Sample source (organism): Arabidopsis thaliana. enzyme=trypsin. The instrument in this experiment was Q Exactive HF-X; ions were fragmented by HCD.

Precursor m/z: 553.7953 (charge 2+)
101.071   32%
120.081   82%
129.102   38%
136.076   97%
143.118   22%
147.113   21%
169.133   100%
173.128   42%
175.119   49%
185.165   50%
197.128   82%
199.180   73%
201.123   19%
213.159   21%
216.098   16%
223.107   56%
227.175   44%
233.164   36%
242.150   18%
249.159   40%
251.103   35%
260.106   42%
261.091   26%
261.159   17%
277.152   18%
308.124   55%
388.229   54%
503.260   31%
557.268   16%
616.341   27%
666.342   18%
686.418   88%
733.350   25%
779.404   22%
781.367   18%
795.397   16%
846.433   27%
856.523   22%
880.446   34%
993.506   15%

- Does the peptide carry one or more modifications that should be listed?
  No modifications to list.

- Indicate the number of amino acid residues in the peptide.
  Number of residues: 9.

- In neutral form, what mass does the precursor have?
  The m/z less the proton mass (1.00728), all multiplied by 2, is 1105.576 Da.

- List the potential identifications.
  1. LFINSDELR (99%)

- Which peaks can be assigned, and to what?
  imm F 120.081 | y1 175.119 | a2 233.164 | b2 261.159 | y6 733.350 | y7 846.433 | y8 993.506

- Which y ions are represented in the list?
  y1, y6, y7 and y8.

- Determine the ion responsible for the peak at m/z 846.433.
  At m/z 846.433: y7, corresponding to the last 7 residues (INSDELR), charge 1+.

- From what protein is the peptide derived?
  Inositol hexakisphosphate and diphosphoinositol-pentakisphosphate kinase VIP1 (VIP1, F4J8C6), residues 832 to 840; the same sequence is also encoded elsewhere (other genes: 3).

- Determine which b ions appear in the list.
  b2.